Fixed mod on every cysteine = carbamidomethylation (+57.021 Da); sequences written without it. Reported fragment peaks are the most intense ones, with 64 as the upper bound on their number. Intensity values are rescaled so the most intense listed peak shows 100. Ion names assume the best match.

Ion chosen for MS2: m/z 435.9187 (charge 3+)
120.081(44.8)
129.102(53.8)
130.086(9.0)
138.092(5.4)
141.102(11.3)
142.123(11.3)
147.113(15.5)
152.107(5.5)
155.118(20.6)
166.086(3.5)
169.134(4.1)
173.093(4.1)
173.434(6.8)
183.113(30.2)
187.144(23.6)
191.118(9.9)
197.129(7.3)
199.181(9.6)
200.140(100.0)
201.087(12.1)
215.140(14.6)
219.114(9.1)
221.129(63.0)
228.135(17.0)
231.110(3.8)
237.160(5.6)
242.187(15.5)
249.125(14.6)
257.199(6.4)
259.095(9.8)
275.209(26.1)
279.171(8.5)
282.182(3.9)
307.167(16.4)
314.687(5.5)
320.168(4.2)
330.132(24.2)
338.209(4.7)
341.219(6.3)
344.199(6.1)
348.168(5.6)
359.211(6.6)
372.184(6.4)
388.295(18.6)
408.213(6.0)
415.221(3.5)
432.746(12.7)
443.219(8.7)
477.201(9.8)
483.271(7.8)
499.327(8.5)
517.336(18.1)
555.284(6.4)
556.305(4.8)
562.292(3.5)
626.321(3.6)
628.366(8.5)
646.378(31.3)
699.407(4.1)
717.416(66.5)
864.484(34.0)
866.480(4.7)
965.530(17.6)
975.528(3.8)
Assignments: 147.113 y1+, 275.209 y2+, 388.295 y3+, 517.336 y4+, 646.378 y5+, 717.416 y6+, 359.211 y6++, 864.484 y7+, 432.746 y7++, 965.530 y8+, 483.271 y8++, 228.135 b2+, 341.219 b3+, 129.102 y1-H2O+, 130.086 y1-NH3+, 257.199 y2-H2O+, 499.327 y4-H2O+, 628.366 y5-H2O+, 314.687 y5-H2O++, 699.407 y6-H2O+, 200.140 a2+, 173.093 internal AE-CO, 187.144 internal LT-CO, 191.118 internal FA-CO, 197.129 internal LT-H2O, 201.087 internal AE, 215.140 internal LT, 219.114 internal FA, 221.129 internal TF-CO, 242.187 internal LK, 249.125 internal TF, 259.095 internal EE, 330.132 internal AEE, 477.201 internal FAEE, 120.081 imm. F
Possible sequences:
1. NLLTFAEELKK: 99%
Modified residues: none
Calculated mass: 1304.7340 Da
Precursor mass error: +0.2 ppm
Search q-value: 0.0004
Protein: Alanine racemase domain protein (HMPREF0397_0197, D5RAG2)
Position in protein: 146-156

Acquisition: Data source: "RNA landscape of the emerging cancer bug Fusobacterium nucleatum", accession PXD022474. Taxonomy: Fusobacterium nucleatum subsp. nucleatum ATCC 23726. The digestion used trypsin. Data were collected with HCD fragmentation on Orbitrap Fusion.